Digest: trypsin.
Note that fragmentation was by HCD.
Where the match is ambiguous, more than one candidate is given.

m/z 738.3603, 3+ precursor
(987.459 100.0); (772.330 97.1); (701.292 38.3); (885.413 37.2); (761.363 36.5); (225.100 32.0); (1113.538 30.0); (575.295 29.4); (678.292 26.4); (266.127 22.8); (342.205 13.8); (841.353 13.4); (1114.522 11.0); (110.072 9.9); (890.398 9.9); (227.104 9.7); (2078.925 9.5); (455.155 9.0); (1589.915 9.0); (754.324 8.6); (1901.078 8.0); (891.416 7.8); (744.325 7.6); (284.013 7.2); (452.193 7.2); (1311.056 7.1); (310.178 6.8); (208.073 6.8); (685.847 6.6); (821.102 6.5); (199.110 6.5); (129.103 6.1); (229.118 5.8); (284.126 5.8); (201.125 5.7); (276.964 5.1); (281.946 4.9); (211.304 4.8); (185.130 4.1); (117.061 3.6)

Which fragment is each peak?
mz,ion
110.072,immonium H
129.103,y1-H2O
185.130,internal AI
199.110,internal PE-CO
201.125,internal LD-CO
225.100,b2
227.104,internal PE
229.118,internal LD
266.127,internal HQ
284.126,internal PEG
310.178,y2
342.205,internal ILD
452.193,internal GEHQ
455.155,b4
575.295,y4
678.292,internal PEGEHQ
701.292,b6
754.324,b7-H2O
761.363,y6
772.330,b7
885.413,b8
890.398,y7
987.459,y8
1113.538,b10

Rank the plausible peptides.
{"SHN[Deamidated]DFVAILDLPEGEHQYK": 0.99}